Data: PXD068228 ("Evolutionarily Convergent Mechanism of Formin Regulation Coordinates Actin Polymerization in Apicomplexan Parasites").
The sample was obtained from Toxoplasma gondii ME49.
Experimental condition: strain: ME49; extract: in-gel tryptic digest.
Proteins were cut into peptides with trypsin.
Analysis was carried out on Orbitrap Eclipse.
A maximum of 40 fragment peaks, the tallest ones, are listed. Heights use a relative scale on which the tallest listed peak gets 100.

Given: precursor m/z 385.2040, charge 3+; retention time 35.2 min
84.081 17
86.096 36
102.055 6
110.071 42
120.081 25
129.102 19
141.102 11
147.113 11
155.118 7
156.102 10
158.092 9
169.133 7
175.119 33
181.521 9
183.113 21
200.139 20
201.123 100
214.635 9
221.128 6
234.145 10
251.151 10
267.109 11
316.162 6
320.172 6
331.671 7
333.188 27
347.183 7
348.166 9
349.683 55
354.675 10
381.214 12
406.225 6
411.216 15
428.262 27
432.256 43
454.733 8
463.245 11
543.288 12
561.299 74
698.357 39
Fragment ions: y1 at 175.119, y3 at 333.188, y4 at 432.256, y5 at 561.299, y6 at 698.357, y6++ at 349.683, y7++ at 406.225, y8++ at 463.245, y1-NH3 at 158.092, y3-NH3 at 316.162, y5-H2O at 543.288, a2 at 201.123, int LH at 251.151, int HE at 267.109, immonium L/I at 86.096, immonium E at 102.055, immonium H at 110.071
Proposed sequence: DLNLHEVSAR (prob. 99%)
Modified residues: none; Molecular formula: C48H80N16O17; Explained intensity: 65%; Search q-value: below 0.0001; Taxon: Toxoplasma gondii; Observed mass: 1152.590 Da; Order not fixed by the main ion series: D1-L2, S8-A9